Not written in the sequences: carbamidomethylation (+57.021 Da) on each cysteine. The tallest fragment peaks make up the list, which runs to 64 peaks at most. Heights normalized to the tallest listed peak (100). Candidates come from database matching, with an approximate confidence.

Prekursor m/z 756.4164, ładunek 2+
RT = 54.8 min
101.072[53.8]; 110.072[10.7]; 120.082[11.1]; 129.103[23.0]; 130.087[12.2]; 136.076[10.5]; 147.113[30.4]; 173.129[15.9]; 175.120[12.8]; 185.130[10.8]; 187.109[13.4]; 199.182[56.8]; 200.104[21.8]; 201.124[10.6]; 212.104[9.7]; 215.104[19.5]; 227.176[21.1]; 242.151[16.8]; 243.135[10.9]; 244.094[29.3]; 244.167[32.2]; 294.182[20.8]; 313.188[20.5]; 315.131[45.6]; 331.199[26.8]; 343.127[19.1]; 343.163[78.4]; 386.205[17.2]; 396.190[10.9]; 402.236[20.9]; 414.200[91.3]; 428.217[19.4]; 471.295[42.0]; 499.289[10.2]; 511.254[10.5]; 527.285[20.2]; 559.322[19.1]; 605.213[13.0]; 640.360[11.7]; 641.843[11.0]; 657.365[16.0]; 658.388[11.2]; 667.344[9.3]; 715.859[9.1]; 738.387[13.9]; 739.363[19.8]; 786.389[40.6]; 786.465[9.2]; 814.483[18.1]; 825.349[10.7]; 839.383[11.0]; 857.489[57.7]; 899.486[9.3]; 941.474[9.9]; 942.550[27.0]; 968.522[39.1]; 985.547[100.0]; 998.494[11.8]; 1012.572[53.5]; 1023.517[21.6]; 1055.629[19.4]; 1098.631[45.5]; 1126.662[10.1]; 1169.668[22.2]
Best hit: VDQAIQAQVR[Deamidated]ASPK (0.99)
Modifications: citrullination on R10; Chemical formula: C64H110N20O22; Calculated mass: 1510.8104 Da; Bonds covered: 11 of 13; Protein match: Syntenin-2 (SDCBP2, Q9H190); Observed mass: 1510.818 Da; Residues whose order the peaks leave open: V1-D2, A7-Q8
Identified fragments: y9 at 985.547; b4 at 414.200; b3 at 343.163; y8 at 857.489; imm(Q) at 101.072; DQA internal at 315.131; y10 at 1098.631; y9-17 at 968.522; y2 at 244.167; y1 at 147.113; DQ internal at 244.094; y3 at 331.199; y1-18 at 129.103; y11 at 1169.668; QA internal at 200.104; y4 at 402.236; y3-18 at 313.188; b5 at 527.285; b2 at 215.104; DQAI internal at 428.217; y5 at 559.322; a4 at 386.205; IQ internal at 242.151; a2 at 187.109; y1-17 at 130.087; y12-18^2 at 640.360; y6 at 658.388; b4-18 at 396.190; AI internal at 185.130; a5 at 499.289

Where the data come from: Source species: Homo sapiens. Recorded for this sample: material: saliva; clinical group: healthy; fraction: 8. Cleavage enzyme: trypsin. Fragmentation used: HCD.